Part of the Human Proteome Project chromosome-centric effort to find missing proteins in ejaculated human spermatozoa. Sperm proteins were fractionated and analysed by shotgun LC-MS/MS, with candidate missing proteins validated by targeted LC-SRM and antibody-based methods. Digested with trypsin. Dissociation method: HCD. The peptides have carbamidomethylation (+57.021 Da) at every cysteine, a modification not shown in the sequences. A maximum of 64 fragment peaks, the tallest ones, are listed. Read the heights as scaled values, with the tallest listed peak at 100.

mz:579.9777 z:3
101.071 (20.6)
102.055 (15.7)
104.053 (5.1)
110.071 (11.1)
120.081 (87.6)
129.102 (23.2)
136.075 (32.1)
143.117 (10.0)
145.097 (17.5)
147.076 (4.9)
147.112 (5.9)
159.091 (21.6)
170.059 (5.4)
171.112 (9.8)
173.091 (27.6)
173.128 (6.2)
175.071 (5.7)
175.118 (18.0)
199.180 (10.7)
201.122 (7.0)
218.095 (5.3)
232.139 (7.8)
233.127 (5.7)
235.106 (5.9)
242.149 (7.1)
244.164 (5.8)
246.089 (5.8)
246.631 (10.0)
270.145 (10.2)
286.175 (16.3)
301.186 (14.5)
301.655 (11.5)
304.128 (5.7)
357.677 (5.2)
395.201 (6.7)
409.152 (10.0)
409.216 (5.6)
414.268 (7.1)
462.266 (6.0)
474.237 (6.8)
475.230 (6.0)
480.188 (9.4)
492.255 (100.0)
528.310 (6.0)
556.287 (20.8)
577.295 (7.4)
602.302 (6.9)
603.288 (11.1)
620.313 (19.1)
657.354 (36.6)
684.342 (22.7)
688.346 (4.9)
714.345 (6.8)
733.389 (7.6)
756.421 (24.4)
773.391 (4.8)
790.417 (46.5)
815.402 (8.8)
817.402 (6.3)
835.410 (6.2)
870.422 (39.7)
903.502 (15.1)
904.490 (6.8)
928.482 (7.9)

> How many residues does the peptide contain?
It contains 16 residues.

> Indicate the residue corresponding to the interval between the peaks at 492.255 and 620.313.
For a gap of 128.058, the match is glutamine (Q), with residue mass 128.059.

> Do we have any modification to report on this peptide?
Negative.

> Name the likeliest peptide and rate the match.
- TALLSDSFLGLQPYGR | secure

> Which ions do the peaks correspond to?
imm Q 101.071, imm F 120.081, imm Y 136.075, internal-LG-CO 143.117, a2 145.097, internal-LG 171.112, b2 173.091, internal-LS-CO 173.128, y1 175.118, internal-LS 201.122, y2 232.139, internal-SF 235.106, internal-LQ 242.149, y4^2+ 246.631, b3 286.175, y3 395.201, y4-NH3 475.230, y4 492.255, y5-NH3 603.288, y5 620.313, b7 688.346, y6 733.389, y7-NH3 773.391, y7 790.417, b8-H2O 817.402, b8 835.410, y8 903.502